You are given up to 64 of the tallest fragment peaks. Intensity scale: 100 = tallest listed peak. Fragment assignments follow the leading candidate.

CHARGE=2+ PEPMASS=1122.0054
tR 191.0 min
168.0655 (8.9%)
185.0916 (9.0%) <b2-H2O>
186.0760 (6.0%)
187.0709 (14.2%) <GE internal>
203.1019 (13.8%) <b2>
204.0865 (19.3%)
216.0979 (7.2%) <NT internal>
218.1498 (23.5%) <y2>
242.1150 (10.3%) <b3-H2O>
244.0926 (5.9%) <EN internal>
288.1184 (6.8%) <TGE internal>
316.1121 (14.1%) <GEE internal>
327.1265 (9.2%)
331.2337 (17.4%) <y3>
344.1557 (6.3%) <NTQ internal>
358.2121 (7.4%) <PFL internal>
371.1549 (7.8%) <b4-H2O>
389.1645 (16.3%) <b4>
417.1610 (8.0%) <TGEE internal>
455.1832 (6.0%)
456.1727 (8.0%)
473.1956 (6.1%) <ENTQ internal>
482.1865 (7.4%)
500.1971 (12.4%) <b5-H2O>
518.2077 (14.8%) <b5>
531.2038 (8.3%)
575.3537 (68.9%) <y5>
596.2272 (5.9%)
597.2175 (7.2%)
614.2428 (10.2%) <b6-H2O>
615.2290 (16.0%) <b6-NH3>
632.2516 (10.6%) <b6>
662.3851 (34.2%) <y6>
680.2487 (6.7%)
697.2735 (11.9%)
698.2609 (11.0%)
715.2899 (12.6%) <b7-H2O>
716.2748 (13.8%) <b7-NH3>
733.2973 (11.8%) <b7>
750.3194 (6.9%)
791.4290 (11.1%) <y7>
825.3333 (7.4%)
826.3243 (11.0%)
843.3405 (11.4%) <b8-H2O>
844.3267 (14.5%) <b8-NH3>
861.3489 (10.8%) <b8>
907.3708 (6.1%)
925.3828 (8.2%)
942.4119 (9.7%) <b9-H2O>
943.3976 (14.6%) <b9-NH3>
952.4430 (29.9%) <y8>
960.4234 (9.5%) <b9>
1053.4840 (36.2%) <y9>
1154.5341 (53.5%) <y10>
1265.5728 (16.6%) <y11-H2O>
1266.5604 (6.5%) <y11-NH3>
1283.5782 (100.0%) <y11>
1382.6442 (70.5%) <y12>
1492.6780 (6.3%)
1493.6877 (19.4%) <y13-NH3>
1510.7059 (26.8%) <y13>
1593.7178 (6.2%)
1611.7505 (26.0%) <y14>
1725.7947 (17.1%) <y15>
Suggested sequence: TTGEENTQVETTC[Carboxymethyl]ESPFLAK
Reliability: secure
Other candidates: none found
Mods: carboxymethylation on C13
Molecular formula: C93H147N23O39S
Cleavages seen: 15 of 19
Species: Callithrix jacchus

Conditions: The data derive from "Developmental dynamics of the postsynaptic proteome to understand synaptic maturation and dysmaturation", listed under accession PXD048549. The study covers Callithrix jacchus and Mus musculus. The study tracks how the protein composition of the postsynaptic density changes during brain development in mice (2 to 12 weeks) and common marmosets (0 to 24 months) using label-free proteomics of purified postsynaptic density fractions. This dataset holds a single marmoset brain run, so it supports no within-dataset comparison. Sample details: health: normal; time: adult; extract: postsynaptic density fraction. Proteins were proteolysed with trypsin. For these measurements the instrument was Q Exactive HF-X and fragmentation was done by HCD.